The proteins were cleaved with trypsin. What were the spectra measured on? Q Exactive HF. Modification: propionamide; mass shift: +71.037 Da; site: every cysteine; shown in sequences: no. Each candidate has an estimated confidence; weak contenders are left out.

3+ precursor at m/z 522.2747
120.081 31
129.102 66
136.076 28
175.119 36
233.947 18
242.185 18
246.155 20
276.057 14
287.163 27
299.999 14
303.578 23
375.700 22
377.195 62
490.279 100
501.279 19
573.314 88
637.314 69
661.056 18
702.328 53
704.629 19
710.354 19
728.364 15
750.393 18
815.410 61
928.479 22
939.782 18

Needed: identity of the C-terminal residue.
That is arginine (R).

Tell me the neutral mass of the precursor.
1563.802 Da. Working: subtract the proton mass 1.00728 from the m/z, then multiply by 3.

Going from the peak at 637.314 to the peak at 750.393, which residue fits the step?
gap=113.079; residue=leucine or isoleucine (L/I); residue mass=113.084

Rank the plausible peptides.
SDLKEEILM(ox)LMAR (99%)

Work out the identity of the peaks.
175.12	y(1)
242.19	int LK
246.16	y(2)
375.70	y(6)(2+)
377.20	y(3)
490.28	y(4)
573.31	y(5)-CH4SO
637.31	y(5)
702.33	b(6)
750.39	y(6)
815.41	b(7)